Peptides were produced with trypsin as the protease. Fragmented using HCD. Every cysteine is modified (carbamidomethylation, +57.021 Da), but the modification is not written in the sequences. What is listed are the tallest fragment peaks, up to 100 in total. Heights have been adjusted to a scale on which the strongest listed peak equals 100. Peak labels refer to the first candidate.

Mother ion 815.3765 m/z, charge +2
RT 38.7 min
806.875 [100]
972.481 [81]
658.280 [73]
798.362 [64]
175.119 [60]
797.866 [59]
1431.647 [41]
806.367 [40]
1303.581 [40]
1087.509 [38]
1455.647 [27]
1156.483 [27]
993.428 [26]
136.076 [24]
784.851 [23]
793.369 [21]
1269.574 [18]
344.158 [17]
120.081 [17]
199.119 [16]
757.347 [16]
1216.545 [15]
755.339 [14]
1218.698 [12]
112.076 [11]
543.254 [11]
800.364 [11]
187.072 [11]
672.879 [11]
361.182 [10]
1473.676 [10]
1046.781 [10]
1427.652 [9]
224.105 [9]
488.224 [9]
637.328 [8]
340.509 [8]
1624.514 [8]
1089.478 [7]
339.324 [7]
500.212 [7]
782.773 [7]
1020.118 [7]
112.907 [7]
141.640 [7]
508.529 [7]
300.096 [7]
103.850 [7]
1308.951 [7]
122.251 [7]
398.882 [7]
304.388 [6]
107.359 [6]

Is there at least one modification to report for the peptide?
Yes, this peptide carries acetylation on the N-terminus.

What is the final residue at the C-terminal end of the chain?
R, arginine.

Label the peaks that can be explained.
y_1 +R = 175.119, y_3 +GE = 361.182, y_5 +YL = 637.328, y_8 +STF = 972.481, y_9 +D = 1087.509, y_10 +E = 1216.545, y_11 +S = 1303.581, y_12 +Q = 1431.647, b_1 +[+42.0106]-R = 199.119, b_4 +QSE = 543.254, b_5 +D = 658.280, b_8 +STF = 993.428, b_9 +Y = 1156.483, b_10 +L = 1269.574, b_12 +GE = 1455.647, y_3-NH3 = 344.158, a_12 = 1427.652, p-H2O^2 = 806.367, p-NH3^2 = 806.875, internal-GE = 187.072, imm. F = 120.081, imm. Y = 136.076

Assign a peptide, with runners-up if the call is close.
[+42.0106]-RQSEDSTFYLGER (0.99)

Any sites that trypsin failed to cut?
Yes, 1; the enzyme did not cut after R1.

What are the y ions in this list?
y1, y3, y5, y8, y9, y10, y11 and y12.

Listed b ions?
b1, b4, b5, b8, b9, b10 and b12.